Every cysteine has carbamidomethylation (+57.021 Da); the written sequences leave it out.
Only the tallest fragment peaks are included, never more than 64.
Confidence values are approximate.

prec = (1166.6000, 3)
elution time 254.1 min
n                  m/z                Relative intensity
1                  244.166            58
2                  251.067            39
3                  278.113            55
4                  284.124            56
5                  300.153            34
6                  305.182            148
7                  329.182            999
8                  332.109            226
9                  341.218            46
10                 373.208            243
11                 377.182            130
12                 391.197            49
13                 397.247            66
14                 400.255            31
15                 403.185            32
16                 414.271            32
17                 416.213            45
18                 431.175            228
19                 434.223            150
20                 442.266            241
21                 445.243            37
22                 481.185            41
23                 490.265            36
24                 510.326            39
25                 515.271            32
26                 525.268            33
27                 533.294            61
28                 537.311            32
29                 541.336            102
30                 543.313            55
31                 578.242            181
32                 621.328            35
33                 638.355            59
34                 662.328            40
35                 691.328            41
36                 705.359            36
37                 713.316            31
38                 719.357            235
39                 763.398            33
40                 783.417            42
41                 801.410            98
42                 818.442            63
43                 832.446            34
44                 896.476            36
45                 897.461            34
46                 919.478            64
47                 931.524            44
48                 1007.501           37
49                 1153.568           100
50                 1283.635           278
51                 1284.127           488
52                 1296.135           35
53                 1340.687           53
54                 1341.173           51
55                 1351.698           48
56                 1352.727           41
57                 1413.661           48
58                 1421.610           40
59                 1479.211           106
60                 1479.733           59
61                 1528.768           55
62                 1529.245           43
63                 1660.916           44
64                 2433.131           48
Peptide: TNLIVNYLPQN[+0.9840]MTQDELRSLFSSIGEVESAK
Probability correct: 0.35
Not ruled out: TNLIVNYLPQNMTQ[+0.9840]DELRSLFSSIGEVESAK [0.25]; TNLIVNYLPQ[+0.9840]NMTQDELRSLFSSIGEVESAK [0.20]; TNLIVNYLPQNMTQDELRSLFSSIGEVESAK via the M+1 peak [0.05]
Species: Homo sapiens
Observed mass: 3496.778 Da
Fragment annotation (top candidate):
| m/z | ion |
|---|---|
| 278.113 | internal NY |
| 305.182 | y3 |
| 329.182 | b3 |
| 341.218 | internal NLI |
| 377.182 | internal VNY |
| 391.197 | internal NYL |
| 414.271 | a4 |
| 416.213 | y4-H2O |
| 434.223 | y4 |
| 442.266 | b4 |
| 490.265 | internal IVNY |
| 533.294 | y5 |
| 541.336 | b5 |
| 638.355 | b6-NH3 |
| 662.328 | y6 |
| 719.357 | y7 |
| 801.410 | b7-NH3 |
| 818.442 | b7 |
| 832.446 | y8 |
| 919.478 | y9 |
| 931.524 | b8 |
| 1153.568 | y11 |
| 1284.127 | y23 2+ |
| 1413.661 | y25-NH3 2+ |
| 1479.211 | y26 2+ |
| 1528.768 | y27 2+ |

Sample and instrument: Sampled organism(s): Homo sapiens. Sample conditions: material: colon mucosa biopsy (sigmoid); clinical group: ulcerative colitis (non-inflamed tissue); method: nanoLC C18, Q Exactive Plus, positive DDA, label-free. The sample was digested using trypsin. Fragmentation mode: HCD.